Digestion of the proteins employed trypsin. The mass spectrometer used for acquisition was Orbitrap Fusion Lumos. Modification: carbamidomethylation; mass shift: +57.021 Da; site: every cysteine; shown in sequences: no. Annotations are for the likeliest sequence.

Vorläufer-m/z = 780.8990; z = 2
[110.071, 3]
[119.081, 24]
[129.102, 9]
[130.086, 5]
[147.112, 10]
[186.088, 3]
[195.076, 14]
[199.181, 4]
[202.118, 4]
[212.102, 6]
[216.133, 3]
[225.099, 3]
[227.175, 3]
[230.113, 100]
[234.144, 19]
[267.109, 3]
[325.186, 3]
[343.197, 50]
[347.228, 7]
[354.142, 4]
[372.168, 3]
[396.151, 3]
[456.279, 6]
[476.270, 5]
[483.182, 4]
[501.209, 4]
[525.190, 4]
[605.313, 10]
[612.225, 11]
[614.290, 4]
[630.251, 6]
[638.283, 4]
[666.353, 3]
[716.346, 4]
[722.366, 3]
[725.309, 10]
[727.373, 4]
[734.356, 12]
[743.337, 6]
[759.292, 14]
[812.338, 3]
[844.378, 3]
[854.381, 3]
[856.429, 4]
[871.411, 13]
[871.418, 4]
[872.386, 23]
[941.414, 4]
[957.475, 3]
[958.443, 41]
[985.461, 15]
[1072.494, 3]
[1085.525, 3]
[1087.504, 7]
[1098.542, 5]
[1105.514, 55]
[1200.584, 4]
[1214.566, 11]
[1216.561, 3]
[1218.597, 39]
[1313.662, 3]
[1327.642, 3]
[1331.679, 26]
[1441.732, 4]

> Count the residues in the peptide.
It contains 13 residues.

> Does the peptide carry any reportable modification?
No reportable modification.

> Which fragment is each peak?
147.112 y1 +K; 234.144 y2 +S; 347.228 y3 +L; 476.270 y4 +E; 605.313 y5 +E; 734.356 y6 +E; 871.418 y7 +H; 958.443 y8 +S; 1105.514 y9 +F; 1218.597 y10 +L; 1331.679 y11 +L; 230.113 b2 +TQ; 343.197 b3 +L; 456.279 b4 +L; 1085.525 b9; 1214.566 b10 +E; 1327.642 b11 +L; 129.102 y1-H2O; 130.086 y1-NH3; 216.133 y2-H2O; 716.346 y6-H2O; 854.381 y7-NH3; 941.414 y8-NH3; 1087.504 y9-H2O; 1200.584 y10-H2O; 1313.662 y11-H2O; 1441.732 y12-H2O; 212.102 b2-H2O; 325.186 b3-H2O; 202.118 a2; 199.181 LL-CO internal; 225.099 SH internal; 227.175 LL internal; 267.109 HE internal; 354.142 SHE internal; 372.168 FSH internal; 396.151 HEE internal; 483.182 SHEE internal; 501.209 FSHE internal; 525.190 HEEE internal; 110.071 Imm-H

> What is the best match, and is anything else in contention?
TQLLFSHEEELSK (confidence 99%)

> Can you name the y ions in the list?
y1, y2, y3, y4, y5, y6, y7, y8, y9, y10 and y11.